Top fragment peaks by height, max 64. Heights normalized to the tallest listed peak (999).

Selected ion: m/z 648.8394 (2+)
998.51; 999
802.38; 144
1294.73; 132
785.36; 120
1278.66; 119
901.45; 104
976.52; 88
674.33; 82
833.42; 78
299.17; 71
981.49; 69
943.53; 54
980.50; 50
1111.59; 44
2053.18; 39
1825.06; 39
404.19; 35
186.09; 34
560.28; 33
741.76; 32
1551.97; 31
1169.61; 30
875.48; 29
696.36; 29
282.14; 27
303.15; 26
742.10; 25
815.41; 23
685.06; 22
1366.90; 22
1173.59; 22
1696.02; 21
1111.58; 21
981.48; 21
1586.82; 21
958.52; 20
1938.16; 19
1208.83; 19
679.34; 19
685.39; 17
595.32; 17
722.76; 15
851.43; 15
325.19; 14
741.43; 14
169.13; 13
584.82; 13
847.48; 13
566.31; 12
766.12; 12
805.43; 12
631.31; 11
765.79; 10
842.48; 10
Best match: QGLPVQNGVTHF
Confidence: secure
Modifications: none
Chemical formula: C58H89N17O17
Precursor mass error: +1.6 ppm
Explained intensity: 64%
Bonds covered: 8 of 11
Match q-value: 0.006
Neutral mass: 1295.664 Da
Termini: one end was not made by the enzyme
Stretches of unproven order: Q1-G2, G8-V9, H11-F12
Assignments: {"y9": 998.51, "y7": 802.38, "y7-NH3": 785.36, "y8": 901.45, "b10-H2O": 976.52, "y6": 674.33, "b3": 299.17, "y9-H2O": 980.50, "y10": 1111.59, "y3": 404.19, "b2": 186.09, "y5": 560.28, "b9-H2O": 875.48, "b3-NH3": 282.14, "y2": 303.15, "y9-NH3": 981.48, "int(PVQNGV)": 595.32, "int(PVQ)": 325.19}

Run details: Derived from Physcomitrium patens. For digestion, trypsin was used. Acquired on LTQ Orbitrap Velos.